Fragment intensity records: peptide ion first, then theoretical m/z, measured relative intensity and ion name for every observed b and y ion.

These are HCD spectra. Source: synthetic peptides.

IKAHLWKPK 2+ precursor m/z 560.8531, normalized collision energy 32
add_peak(1007.615, 5.3)(y8) add_peak(974.593, 0.6)(b8) add_peak(879.520, 63.1)(y7) add_peak(877.541, 24.0)(b7) add_peak(808.483, 28.6)(y6)
add_peak(749.446, 21.4)(b6) add_peak(671.424, 30.4)(y5) add_peak(563.366, 21.4)(b5) add_peak(558.340, 29.2)(y4) add_peak(504.311, 57.5)(y8^2)
add_peak(487.800, 6.1)(b8^2) add_peak(450.282, 19.7)(b4) add_peak(440.264, 35.7)(y7^2) add_peak(439.274, 3.3)(b7^2) add_peak(404.745, 25.6)(y6^2)
add_peak(372.261, 19.4)(y3) add_peak(313.223, 13.9)(b3) add_peak(244.166, 100.0)(y2) add_peak(242.186, 22.4)(b2) add_peak(147.113, 13.2)(y1)

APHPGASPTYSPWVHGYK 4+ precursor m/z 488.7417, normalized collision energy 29
add_peak(1237.600, 1.5)(y10) add_peak(1136.552, 3.1)(y9) add_peak(979.463, 0.6)(b10) add_peak(973.489, 11.1)(y8) add_peak(886.457, 28.0)(y7)
add_peak(823.902, 1.2)(y15^2) add_peak(816.400, 4.7)(b9) add_peak(789.404, 10.6)(y6) add_peak(715.352, 0.8)(b8) add_peak(675.317, 0.7)(b13^2)
add_peak(667.830, 10.5)(y11^2) add_peak(627.641, 0.4)(y17^3) add_peak(619.304, 21.9)(y10^2) add_peak(618.299, 39.9)(b7) add_peak(603.325, 16.2)(y5)
add_peak(602.618, 0.4)(b17^3) add_peak(595.290, 0.9)(y16^3) add_peak(582.278, 1.2)(b12^2) add_peak(568.780, 14.0)(y9^2) add_peak(549.604, 0.8)(y15^3)
add_peak(548.264, 1.7)(b16^3) add_peak(533.751, 0.6)(b11^2) add_peak(531.267, 22.2)(b6) add_peak(529.256, 3.8)(b15^3) add_peak(517.253, 0.5)(y14^3)
add_peak(504.257, 28.5)(y4) add_peak(490.235, 1.0)(b10^2) add_peak(487.248, 43.3)(y8^2) add_peak(474.566, 1.2)(y12^3) add_peak(460.230, 5.9)(b5)
add_peak(445.556, 48.8)(y11^3) add_peak(443.732, 100.0)(y7^2) add_peak(408.704, 4.4)(b9^2) add_peak(403.209, 1.6)(b4) add_peak(395.206, 4.8)(y6^2)
add_peak(379.522, 2.1)(y9^3) add_peak(367.198, 17.1)(y3) add_peak(358.180, 6.0)(b8^2) add_peak(325.168, 1.3)(y8^3) add_peak(310.176, 2.2)(y2)
add_peak(309.653, 8.1)(b7^2) add_peak(306.156, 26.8)(b3) add_peak(302.166, 3.2)(y5^2) add_peak(296.157, 4.2)(y7^3) add_peak(266.137, 1.2)(b6^2)
add_peak(252.632, 10.5)(y4^2) add_peak(230.619, 1.0)(b5^2) add_peak(169.097, 5.5)(b2) add_peak(147.113, 6.4)(y1)

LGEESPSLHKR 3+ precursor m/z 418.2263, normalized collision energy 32
add_peak(953.516, 16.3)(y8) add_peak(824.474, 34.4)(y7) add_peak(737.442, 96.9)(y6) add_peak(700.315, 1.0)(b7) add_peak(640.389, 31.7)(y5)
add_peak(613.283, 0.2)(b6) add_peak(570.294, 48.0)(y10^2) add_peak(553.357, 18.0)(y4) add_peak(541.783, 7.6)(y9^2) add_peak(516.230, 0.8)(b5)
add_peak(477.262, 15.6)(y8^2) add_peak(440.273, 40.4)(y3) add_peak(429.198, 0.6)(b4) add_peak(412.741, 63.3)(y7^2) add_peak(369.224, 100.0)(y6^2)
add_peak(320.698, 9.9)(y5^2) add_peak(303.214, 21.8)(y2) add_peak(300.155, 3.6)(b3) add_peak(277.182, 3.2)(y4^2) add_peak(220.640, 5.7)(y3^2)
add_peak(175.119, 31.6)(y1) add_peak(171.113, 24.8)(b2)

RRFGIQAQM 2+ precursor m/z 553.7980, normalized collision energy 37
add_peak(758.442, 19.5)(b6) add_peak(630.383, 36.8)(b5) add_peak(517.299, 12.1)(b4) add_peak(479.272, 89.7)(b8^2) add_peak(477.213, 7.4)(y4)
add_peak(415.243, 82.6)(b7^2) add_peak(379.725, 100.0)(b6^2) add_peak(349.154, 13.4)(y3) add_peak(315.695, 24.4)(b5^2) add_peak(313.210, 18.2)(b2)
add_peak(278.117, 31.9)(y2) add_peak(259.153, 13.9)(b4^2) add_peak(150.058, 92.7)(y1)

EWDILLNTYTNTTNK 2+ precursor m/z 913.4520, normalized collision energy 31
add_peak(1510.775, 19.5)(y13) add_peak(1395.748, 12.7)(y12) add_peak(1282.664, 73.0)(y11) add_peak(1169.580, 100.0)(y10) add_peak(1056.496, 98.3)(y9)
add_peak(942.453, 37.9)(y8) add_peak(841.405, 34.6)(y7) add_peak(770.408, 4.5)(b6) add_peak(678.342, 42.6)(y6) add_peak(657.324, 20.8)(b5)
add_peak(577.294, 25.8)(y5) add_peak(544.240, 42.9)(b4) add_peak(463.251, 26.4)(y4) add_peak(431.156, 91.4)(b3) add_peak(362.203, 18.3)(y3)
add_peak(316.129, 15.1)(b2) add_peak(261.156, 19.3)(y2) add_peak(147.113, 7.6)(y1)

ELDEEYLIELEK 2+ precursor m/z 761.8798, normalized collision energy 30
add_peak(1280.626, 82.9)(y10) add_peak(1165.599, 38.0)(y9) add_peak(1036.556, 53.1)(y8) add_peak(907.513, 100.0)(y7) add_peak(892.393, 15.8)(b7)
add_peak(744.450, 80.5)(y6) add_peak(697.359, 10.3)(y11^2) add_peak(631.366, 60.2)(y5) add_peak(518.282, 82.8)(y4) add_peak(487.203, 13.0)(b4)
add_peak(389.239, 47.5)(y3) add_peak(358.161, 15.1)(b3) add_peak(276.155, 19.6)(y2) add_peak(243.134, 47.7)(b2) add_peak(147.113, 66.7)(y1)

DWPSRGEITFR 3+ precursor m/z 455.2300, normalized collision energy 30
add_peak(722.383, 1.8)(y6) add_peak(665.362, 0.2)(y5) add_peak(624.828, 0.5)(y10^2) add_peak(536.319, 1.2)(y4) add_peak(531.788, 100.0)(y9^2)
add_peak(483.262, 4.7)(y8^2) add_peak(439.746, 0.6)(y7^2) add_peak(423.235, 1.2)(y3) add_peak(322.187, 0.5)(y2) add_peak(302.114, 4.0)(b2)
add_peak(175.119, 3.2)(y1)

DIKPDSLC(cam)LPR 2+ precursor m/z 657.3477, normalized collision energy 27
add_peak(1085.577, 3.4)(y9) add_peak(1042.524, 0.6)(b9) add_peak(957.482, 100.0)(y8) add_peak(929.440, 0.5)(b8) add_peak(860.429, 3.3)(y7)
add_peak(769.409, 0.3)(b7) add_peak(745.403, 6.4)(y6) add_peak(658.370, 1.1)(y5) add_peak(656.325, 0.3)(b6) add_peak(599.834, 18.1)(y10^2)
add_peak(569.293, 1.5)(b5) add_peak(545.286, 2.1)(y4) add_peak(543.292, 45.2)(y9^2) add_peak(479.245, 7.3)(y8^2) add_peak(454.266, 1.0)(b4)
add_peak(385.256, 0.7)(y3) add_peak(357.213, 2.0)(b3) add_peak(272.172, 2.0)(y2) add_peak(229.118, 1.9)(b2) add_peak(175.119, 0.6)(y1)